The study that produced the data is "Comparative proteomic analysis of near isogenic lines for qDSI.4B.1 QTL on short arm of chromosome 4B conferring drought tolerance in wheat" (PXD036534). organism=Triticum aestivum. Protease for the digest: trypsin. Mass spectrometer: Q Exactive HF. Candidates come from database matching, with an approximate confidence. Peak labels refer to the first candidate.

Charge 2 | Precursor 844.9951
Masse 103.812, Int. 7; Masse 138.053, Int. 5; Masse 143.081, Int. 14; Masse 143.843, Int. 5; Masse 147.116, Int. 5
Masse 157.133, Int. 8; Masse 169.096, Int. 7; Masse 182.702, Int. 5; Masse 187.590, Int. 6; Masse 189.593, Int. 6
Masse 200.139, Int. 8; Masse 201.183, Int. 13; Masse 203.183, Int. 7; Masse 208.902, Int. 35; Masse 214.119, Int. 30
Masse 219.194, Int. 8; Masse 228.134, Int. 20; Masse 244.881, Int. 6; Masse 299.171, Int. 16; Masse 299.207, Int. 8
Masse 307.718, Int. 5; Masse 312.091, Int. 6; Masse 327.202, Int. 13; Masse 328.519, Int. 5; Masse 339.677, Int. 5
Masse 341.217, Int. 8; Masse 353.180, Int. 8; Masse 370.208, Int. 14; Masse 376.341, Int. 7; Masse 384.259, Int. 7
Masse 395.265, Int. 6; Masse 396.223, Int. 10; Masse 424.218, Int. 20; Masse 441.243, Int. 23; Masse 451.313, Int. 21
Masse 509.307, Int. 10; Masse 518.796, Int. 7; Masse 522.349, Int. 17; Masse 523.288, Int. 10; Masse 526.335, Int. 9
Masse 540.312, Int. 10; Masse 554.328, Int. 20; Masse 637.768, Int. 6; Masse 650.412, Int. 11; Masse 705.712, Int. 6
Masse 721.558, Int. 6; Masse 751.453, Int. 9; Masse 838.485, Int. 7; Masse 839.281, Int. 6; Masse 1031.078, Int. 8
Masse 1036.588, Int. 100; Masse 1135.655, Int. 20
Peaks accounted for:
- 143.081: b2
- 200.139: int(LN-CO)
- 214.119: b3
- 228.134: int(LN)
- 299.171: int(ALN)
- 299.207: a4
- 327.202: b4
- 341.217: int(LNI)
- 370.208: int(AALN)
- 424.218: b5-NH3
- 441.243: b5
- 451.313: y1
- 518.796: y8²⁺
- 522.349: y2
- 526.335: a6
- 554.328: b6
- 650.412: y4
- 751.453: y5
- 838.485: y6
- 1036.588: y8
- 1135.655: y9
Proposed sequence: AAALNIVPTSTGAAK(itraq8) (prob. 99%)
Molecular formula: C67[13C]7H129N20[15N]O23; Share of listed intensity explained: 62%; Order taken from the database: P8-T9, G12-A13